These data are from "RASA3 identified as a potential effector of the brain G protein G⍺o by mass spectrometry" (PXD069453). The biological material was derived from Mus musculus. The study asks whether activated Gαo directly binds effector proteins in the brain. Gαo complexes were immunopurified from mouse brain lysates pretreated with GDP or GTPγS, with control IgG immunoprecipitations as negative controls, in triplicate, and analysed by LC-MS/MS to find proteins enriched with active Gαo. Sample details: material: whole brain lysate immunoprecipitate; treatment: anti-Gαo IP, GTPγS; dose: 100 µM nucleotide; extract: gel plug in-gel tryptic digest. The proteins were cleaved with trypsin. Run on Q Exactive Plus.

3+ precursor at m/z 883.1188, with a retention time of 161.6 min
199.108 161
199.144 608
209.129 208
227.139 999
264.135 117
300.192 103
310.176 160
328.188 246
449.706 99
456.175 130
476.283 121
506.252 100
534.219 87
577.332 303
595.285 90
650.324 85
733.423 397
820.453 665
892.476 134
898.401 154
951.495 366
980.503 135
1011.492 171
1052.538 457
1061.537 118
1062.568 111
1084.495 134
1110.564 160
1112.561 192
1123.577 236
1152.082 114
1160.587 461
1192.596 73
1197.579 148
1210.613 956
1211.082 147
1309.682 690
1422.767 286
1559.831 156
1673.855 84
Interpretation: (+42.01)-LATPTYGDLNHLVSATMSGVTTSLR (strong)
Molecular formula: C114H187N31O39S | Theoretical neutral mass: 2646.3323 Da | Precursor error: +0.9 ppm | Bonds covered: 15 of 24 | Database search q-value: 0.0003 | Neutral mass: 2646.335 Da | Order not fixed by the main ion series: L1-A2, P4-T5, Y6-L9, G19-V20, T22-R25
Labelled peaks:
199.108 161 internal TP
199.144 608 a2
209.129 208 b2-H2O
227.139 999 b2
264.135 117 ?
300.192 103 a3
310.176 160 b3-H2O
328.188 246 b3
449.706 99 ?
456.175 130 ?
476.283 121 y4
506.252 100 ?
534.219 87 internal PTYGD
577.332 303 y5
595.285 90 ?
650.324 85 ?
733.423 397 y7
820.453 665 y8
892.476 134 ?
898.401 154 ?
951.495 366 y9
980.503 135 ?
1011.492 171 ?
1052.538 457 y10
1061.537 118 y20++
1062.568 111 ?
1084.495 134 ?
1110.564 160 ?
1112.561 192 ?
1123.577 236 y11
1152.082 114 y22-NH3++
1160.587 461 y22++
1192.596 73 y12-H2O
1197.579 148 ?
1210.613 956 y12
1211.082 147 ?
1309.682 690 y13
1422.767 286 y14
1559.831 156 y15
1673.855 84 y16